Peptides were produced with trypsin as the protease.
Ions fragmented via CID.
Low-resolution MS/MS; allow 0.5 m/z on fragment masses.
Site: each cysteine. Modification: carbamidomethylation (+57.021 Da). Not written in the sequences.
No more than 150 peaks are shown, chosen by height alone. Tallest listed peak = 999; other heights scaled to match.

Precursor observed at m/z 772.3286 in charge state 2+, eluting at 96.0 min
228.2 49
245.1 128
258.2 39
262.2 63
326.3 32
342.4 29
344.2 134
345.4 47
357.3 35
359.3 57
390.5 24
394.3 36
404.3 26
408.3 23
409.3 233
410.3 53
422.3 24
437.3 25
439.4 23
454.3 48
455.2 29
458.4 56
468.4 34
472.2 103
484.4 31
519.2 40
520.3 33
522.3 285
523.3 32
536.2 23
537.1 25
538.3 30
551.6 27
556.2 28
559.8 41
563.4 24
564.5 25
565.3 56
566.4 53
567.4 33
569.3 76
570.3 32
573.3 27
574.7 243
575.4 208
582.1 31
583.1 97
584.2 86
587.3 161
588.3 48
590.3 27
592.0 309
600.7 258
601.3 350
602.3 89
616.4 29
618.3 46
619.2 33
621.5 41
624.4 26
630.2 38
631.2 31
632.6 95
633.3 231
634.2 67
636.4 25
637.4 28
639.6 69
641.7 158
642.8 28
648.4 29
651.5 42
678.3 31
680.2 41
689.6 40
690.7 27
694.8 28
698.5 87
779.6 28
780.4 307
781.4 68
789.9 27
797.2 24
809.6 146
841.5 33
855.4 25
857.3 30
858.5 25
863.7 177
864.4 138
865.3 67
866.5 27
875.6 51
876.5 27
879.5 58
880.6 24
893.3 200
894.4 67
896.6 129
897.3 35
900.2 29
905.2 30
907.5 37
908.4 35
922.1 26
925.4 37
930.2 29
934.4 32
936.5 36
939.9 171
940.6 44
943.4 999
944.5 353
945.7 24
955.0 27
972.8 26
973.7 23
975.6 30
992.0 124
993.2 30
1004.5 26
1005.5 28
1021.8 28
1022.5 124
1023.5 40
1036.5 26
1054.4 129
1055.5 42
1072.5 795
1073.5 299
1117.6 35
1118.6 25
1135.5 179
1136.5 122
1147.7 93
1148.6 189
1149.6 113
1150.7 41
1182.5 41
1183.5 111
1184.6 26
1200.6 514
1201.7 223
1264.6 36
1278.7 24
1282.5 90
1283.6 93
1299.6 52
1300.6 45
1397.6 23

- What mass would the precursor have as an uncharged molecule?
  The calculation (m/z − 1.00728) × 2 returns 1542.643 Da.

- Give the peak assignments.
  262.2 is y2, 409.3 is y3, 522.3 is y4, 651.5 is y5, 780.4 is y6, 943.4 is y7, 1072.5 is y8, 1200.6 is y9, 1299.6 is y10, 245.1 is b2, 344.2 is b3, 472.2 is b4, 601.3 is b5, 893.3 is b7, 1022.5 is b8, 1135.5 is b9, 1282.5 is b10, 1397.6 is b11, 633.3 is y5-H2O, 925.4 is y7-H2O, 1054.4 is y8-H2O, 1182.5 is y9-H2O, 1183.5 is y9-NH3, 592.0 is y9-H2O++, 454.3 is b4-H2O, 1004.5 is b8-H2O, 1264.6 is b10-H2O, 573.3 is a5, 410.3 is y3 isotope, 523.3 is y4 isotope, 602.3 is b5 isotope, 781.4 is y6 isotope, 894.4 is b7 isotope, 944.5 is y7 isotope, 1023.5 is b8 isotope, 1073.5 is y8 isotope, 1136.5 is b9 isotope, 1184.6 is y9-NH3 isotope, 1201.7 is y9 isotope, 1300.6 is y10 isotope

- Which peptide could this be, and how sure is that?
  DEVQEYEELM[Oxidation]DK
Conf.: very strong

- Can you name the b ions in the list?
  b2, b3, b4, b5, b7, b8, b9, b10 and b11.